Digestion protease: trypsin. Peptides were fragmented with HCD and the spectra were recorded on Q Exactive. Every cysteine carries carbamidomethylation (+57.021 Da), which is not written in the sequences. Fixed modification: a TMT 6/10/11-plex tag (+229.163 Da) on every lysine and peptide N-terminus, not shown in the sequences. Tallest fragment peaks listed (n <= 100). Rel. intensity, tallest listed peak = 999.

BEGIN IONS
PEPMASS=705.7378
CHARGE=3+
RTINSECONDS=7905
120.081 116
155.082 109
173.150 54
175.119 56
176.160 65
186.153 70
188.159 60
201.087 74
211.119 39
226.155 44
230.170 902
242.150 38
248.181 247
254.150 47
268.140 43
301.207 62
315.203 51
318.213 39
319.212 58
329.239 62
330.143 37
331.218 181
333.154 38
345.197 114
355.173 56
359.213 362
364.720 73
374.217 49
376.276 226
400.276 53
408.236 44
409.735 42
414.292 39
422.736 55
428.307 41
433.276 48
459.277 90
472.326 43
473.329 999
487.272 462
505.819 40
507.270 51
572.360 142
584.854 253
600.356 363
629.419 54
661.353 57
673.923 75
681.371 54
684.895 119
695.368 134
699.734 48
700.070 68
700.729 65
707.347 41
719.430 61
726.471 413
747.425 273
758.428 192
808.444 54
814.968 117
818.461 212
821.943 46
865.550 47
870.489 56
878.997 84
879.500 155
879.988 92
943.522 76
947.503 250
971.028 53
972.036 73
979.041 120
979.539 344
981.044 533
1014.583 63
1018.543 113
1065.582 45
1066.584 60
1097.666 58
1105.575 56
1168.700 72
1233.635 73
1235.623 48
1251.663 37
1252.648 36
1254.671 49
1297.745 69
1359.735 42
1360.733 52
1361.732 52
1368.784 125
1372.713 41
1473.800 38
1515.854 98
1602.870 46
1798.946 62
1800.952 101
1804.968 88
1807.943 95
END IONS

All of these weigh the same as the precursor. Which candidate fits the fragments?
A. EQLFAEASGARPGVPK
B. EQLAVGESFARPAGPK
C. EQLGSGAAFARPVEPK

The peptide is EQLFAEASGARPGVPK (A). Match counts for b and y ions: 26 for A, 10 for B and 11 for C.

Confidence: 99%
Peak annotations: 120.081 [F immonium], 155.082 [internal PG], 201.087 [internal AE], 230.170 [tag ion], 242.150 [internal QL], 254.150 [internal PGV], 331.218 [a1], 359.213 [b1], 376.276 [y1], 433.276 [y6-NH3^2], 459.277 [a2], 473.329 [y2], 487.272 [b2], 505.819 [y8^2], 572.360 [a3], 584.854 [y10^2], 600.356 [b3], 629.419 [y4], 684.895 [y12^2], 695.368 [b11^2], 699.734 [p-H2O^3], 700.070 [p-H2O^3 M+1], 719.430 [a4], 726.471 [y5], 747.425 [b4], 758.428 [y13^2], 814.968 [y14^2], 818.461 [b5], 821.943 [b14^2], 865.550 [y6-NH3], 870.489 [y15-NH3^2], 878.997 [y15^2], 879.500 [y15^2 M+1], 947.503 [b6], 1018.543 [b7], 1097.666 [y9], 1105.575 [b8], 1168.700 [y10], 1233.635 [b10], 1297.745 [y11], 1368.784 [y12], 1372.713 [b11-NH3], 1515.854 [y13]